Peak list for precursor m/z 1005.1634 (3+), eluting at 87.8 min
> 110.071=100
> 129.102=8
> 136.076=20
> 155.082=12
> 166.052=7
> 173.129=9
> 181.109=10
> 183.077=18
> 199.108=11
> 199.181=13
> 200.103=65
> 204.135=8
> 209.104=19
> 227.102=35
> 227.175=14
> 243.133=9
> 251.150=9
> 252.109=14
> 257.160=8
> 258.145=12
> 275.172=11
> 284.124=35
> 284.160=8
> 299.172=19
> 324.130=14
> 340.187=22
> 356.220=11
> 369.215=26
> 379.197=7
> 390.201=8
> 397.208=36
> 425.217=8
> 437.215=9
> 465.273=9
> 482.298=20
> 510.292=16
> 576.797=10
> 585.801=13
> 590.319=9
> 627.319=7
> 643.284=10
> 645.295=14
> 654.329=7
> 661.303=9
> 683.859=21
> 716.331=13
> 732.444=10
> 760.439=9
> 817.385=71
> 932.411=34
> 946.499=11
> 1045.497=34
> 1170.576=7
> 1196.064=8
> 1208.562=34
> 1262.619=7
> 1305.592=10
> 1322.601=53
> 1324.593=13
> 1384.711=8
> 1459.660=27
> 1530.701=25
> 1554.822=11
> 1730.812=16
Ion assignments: y3 at 425.22; y5 at 645.30; y6 at 716.33; y7 at 817.39; y8 at 932.41; y9 at 1045.50; y10 at 1208.56; y11 at 1322.60; y12 at 1459.66; y13 at 1530.70; y15 at 1730.81; y21^2+ at 1196.06; b4 at 397.21; b5 at 510.29; b7 at 760.44; b9 at 946.50; b11 at 1170.58; b11^2+ at 585.80; b13 at 1384.71; b15 at 1554.82; y11-NH3 at 1305.59; b4-H2O at 379.20; b11-H2O^2+ at 576.80; b13-H2O^2+ at 683.86; a4 at 369.22; a5 at 482.30; a7 at 732.44; GP internal at 155.08; HA-CO internal at 181.11; PE-CO internal at 199.11; IL-CO internal at 199.18; HA internal at 209.10; PE internal at 227.10; IL internal at 227.18; EI internal at 243.13; LH internal at 251.15; HN internal at 252.11; GPE internal at 284.12; HAD internal at 324.13; PEI internal at 340.19; EIL internal at 356.22; LHAD internal at 437.22; H immonium at 110.07; Y immonium at 136.08
ID: LGPEILHADHSITVAHNYLDTAGYSRY
How sure: near certain
Close rivals: none in contention
Chemical formula: C135H201N37O42; Explained intensity: 78%; Protein: tRNA (pseudouridine(54)-N(1))-methyltransferase (trmY, D4GTL8); Neutral mass: 3012.468 Da

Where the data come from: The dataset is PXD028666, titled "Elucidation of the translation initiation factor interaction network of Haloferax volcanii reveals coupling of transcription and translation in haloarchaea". Taxon: Haloferax volcanii. Sample conditions: material: cytoplasmic extract, nickel affinity eluate; extract: His6-tag co-affinity isolation, tryptic digest. The proteins underwent trypsin digestion. Spectra were recorded on LTQ Orbitrap Velos using HCD fragmentation.